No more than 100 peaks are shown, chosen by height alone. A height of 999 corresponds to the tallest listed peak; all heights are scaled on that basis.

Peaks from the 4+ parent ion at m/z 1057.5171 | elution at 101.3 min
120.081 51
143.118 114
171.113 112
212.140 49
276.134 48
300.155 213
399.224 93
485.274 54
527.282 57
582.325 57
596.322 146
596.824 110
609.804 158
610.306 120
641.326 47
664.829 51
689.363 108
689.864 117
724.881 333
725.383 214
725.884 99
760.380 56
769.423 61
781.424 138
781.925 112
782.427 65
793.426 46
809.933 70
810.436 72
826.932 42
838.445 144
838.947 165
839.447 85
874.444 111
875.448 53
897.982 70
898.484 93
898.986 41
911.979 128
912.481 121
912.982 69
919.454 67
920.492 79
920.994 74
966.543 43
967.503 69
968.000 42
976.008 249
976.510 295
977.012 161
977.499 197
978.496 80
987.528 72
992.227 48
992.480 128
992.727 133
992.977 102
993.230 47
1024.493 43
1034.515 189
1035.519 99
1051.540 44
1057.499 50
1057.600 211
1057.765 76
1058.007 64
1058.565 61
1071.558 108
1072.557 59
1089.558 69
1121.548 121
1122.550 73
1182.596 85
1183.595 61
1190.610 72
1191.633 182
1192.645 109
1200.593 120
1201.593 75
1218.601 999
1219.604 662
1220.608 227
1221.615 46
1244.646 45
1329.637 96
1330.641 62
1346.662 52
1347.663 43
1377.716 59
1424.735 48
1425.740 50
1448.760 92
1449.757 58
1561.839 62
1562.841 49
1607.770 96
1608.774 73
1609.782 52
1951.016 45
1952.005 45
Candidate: LFPVC(cam)HDSDESDTAK(me3)AVEVQNKPMIEWALGGFQPSGPK (confidence 15%); alternatively LFPVC(cam)HDSDESDTAKAVEVQNK(me3)PMIEWALGGFQPSGPK (confidence 15%)
The peaks do not settle the modification site.
Measured neutral mass: 4226.039 Da
Annotation, taking the likeliest candidate: y5 (485.27); y9 (874.44); y10 (987.53); y12 (1244.65); y36++++ (992.48); y19-NH3++ (1034.52); imm F (120.08); y9 isotope (875.45); y36++++ isotope (992.73); y36++++ 2nd isotope (992.98); y36++++ 3rd isotope (993.23)

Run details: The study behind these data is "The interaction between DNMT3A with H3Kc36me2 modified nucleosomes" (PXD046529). The sample was obtained from Homo sapiens. Cross-linking mass spectrometry of recombinant DNMT3A1 (residues 1-427) bound to H3Kc36me2-modified nucleosomes, to map the interfaces between the methyltransferase and the nucleosome. All runs come from one cross-linked complex and are repeat injections or replicates, with no condition groups. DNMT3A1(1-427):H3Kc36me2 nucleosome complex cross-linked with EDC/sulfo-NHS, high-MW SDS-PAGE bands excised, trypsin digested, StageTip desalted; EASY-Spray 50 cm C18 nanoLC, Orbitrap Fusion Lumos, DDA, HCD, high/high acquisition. Sample conditions: material: recombinant DNMT3A1 (1-427) in complex with H3Kc36me2 nucleosomes; treatment: EDC/sulfo-NHS cross-linking; extract: gel bands above DNMT3A1 1-427, tryptic digest. Proteolytic enzyme: trypsin. The measurements were made on Orbitrap Fusion Lumos.